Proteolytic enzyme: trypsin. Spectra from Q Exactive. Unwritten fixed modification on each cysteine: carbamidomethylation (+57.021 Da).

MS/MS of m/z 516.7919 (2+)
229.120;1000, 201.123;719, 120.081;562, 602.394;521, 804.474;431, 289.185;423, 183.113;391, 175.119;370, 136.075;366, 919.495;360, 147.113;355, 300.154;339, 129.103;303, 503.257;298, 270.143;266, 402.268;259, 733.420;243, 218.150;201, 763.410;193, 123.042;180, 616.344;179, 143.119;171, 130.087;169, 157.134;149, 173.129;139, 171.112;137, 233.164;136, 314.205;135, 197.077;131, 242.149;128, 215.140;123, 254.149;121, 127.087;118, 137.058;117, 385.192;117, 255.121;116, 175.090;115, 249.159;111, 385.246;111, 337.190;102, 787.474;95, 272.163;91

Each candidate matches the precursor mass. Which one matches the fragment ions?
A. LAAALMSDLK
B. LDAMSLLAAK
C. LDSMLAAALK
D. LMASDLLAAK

(B)
Ion types: b and y; matched: 2 for A, 10 for B, 5 for C and 5 for D.

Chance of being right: 0.99
Peak labels: [(147.113, "y1 +K"), (218.150, "y2 +A"), (289.185, "y3 +A"), (402.268, "y4 +L"), (602.394, "y6 +SL"), (733.420, "y7 +M"), (804.474, "y8 +A"), (919.495, "y9 +D"), (229.120, "b2 +LD"), (300.154, "b3 +A"), (129.103, "y1-H2O"), (130.087, "y1-NH3"), (385.246, "y4-NH3"), (201.123, "a2"), (272.163, "a3"), (314.205, "int SLL")]